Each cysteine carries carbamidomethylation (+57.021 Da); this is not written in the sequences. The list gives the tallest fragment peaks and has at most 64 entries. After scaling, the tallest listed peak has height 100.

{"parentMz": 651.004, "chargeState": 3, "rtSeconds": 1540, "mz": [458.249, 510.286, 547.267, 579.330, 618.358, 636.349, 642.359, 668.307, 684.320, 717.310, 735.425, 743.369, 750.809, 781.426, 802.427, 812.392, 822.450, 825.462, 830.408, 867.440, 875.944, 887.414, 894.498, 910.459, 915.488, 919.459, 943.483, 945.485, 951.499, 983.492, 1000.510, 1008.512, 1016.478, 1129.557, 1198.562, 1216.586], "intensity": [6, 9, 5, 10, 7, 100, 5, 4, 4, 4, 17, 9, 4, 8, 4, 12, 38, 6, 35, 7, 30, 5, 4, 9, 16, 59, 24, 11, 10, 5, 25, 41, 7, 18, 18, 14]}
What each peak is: 579.330 = y4, 636.349 = y5, 735.425 = y6, 822.450 = y7, 951.499 = y8, 1008.512 = y9, 875.944 = y16 2+, 919.459 = y17 2+, 743.369 = b7, 830.408 = b8, 943.483 = b9, 1000.510 = b10, 1129.557 = b11, 1216.586 = b12, 867.440 = y16-NH3 2+, 910.459 = y17-H2O 2+, 812.392 = b8-H2O, 983.492 = b10-NH3, 1198.562 = b12-H2O, 915.488 = a9
Best match: ISAERGESIGESVGYQIR
Estimated confidence: 99%
Alternative assignments: none close
Calculated monoisotopic mass: 1949.9807 Da
Cleavages seen: 10 of 17
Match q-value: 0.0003
Precursor neutral mass: 1949.990 Da
Order taken from the database: A3-E7, Y15-R18

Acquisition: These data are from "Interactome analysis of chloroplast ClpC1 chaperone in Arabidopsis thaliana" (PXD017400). organism=Arabidopsis thaliana. In vivo substrate trapping of the chloroplast chaperone CLPC1 in Arabidopsis thaliana. Rosette leaf extracts from plants expressing STREPII-tagged CLPC1 wild type or a Walker B trap mutant were affinity purified and analysed by gel-slice LC-MS/MS to find enriched interactors. Recorded for this sample: material: rosette leaf, StrepTactin affinity eluate. Proteins were subjected to digestion with trypsin. Measurements were performed with Q Exactive as the instrument.